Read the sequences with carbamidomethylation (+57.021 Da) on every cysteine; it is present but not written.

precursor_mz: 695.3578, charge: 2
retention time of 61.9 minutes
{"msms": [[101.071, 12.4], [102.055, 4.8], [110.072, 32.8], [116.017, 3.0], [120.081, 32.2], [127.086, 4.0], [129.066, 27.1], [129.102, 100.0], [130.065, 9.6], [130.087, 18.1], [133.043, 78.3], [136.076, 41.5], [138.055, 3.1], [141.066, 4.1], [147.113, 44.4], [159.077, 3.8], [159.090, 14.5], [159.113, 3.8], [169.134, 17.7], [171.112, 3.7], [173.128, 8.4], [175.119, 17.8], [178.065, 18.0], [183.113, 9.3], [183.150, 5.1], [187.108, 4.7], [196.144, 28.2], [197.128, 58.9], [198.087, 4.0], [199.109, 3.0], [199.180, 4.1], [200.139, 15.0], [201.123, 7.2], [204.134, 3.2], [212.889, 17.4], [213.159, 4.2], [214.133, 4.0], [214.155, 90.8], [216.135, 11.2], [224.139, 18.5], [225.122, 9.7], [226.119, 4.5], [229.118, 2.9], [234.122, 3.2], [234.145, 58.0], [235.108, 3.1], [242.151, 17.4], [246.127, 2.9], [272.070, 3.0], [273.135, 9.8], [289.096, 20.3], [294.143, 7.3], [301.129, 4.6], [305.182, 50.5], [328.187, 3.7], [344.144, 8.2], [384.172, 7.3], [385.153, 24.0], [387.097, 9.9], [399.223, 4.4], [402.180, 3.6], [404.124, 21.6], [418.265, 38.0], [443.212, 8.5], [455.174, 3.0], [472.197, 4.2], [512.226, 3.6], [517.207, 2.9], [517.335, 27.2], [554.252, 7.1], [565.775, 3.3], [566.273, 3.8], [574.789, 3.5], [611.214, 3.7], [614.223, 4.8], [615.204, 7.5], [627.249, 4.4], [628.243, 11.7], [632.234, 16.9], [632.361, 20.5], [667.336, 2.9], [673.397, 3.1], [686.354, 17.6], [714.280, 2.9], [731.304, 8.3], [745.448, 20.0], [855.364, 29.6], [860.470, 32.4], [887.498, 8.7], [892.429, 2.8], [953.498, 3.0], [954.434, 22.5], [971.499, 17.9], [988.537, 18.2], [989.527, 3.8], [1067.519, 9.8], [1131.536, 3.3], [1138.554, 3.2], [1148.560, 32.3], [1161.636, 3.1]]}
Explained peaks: 147.113 y1 +K | 234.145 y2 +S | 305.182 y3 +A | 418.265 y4 +L | 517.335 y5 +V | 632.361 y6 +D | 745.448 y7 +L | 860.470 y8 +D | 988.537 y9 +Q | 1148.560 y10 +C | 574.789 y10 2+ | 242.151 b2 +QI | 402.180 b3 +C | 129.102 y1-H2O | 130.087 y1-NH3 | 216.135 y2-H2O | 971.499 y9-NH3 | 1131.536 y10-NH3 | 565.775 y10-H2O 2+ | 566.273 y10-NH3 2+ | 224.139 b2-H2O | 225.122 b2-NH3 | 384.172 b3-H2O | 385.153 b3-NH3 | 512.226 b4-H2O | 627.249 b5-H2O | 628.243 b5-NH3 | 855.364 b7-H2O | 954.434 b8-H2O | 1067.519 b9-H2O | 1138.554 b10-H2O | 101.071 a1 | 214.155 a2 | 686.354 precursor-H2O 2+ | 141.066 int(AS-H2O) | 159.077 int(AS) | 201.123 int(DL-CO) | 213.159 int(VL) | 229.118 int(DL) | 289.096 int(CQ) | 328.187 int(LDV) | 344.144 int(DLD) | 399.223 int(DVLA) | 404.124 int(CQD) | 443.212 int(DLDV) | 517.207 int(ICQD) | 133.043 C(cam) immonium
Leading candidate: QICQDLDVLASK (0.99)
Formula: C58H100N16O21S
Theoretical neutral mass: 1388.6970 Da
Mass error: +2.9 ppm
Explained intensity: 64%
Bond coverage: 10 of 11
Observed mass: 1388.701 Da
Order not shown by the fragments: Q1-I2

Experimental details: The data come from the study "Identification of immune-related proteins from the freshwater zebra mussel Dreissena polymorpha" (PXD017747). Organism: Dreissena polymorpha. Digestion: trypsin. The instrument in this experiment was Q Exactive HF.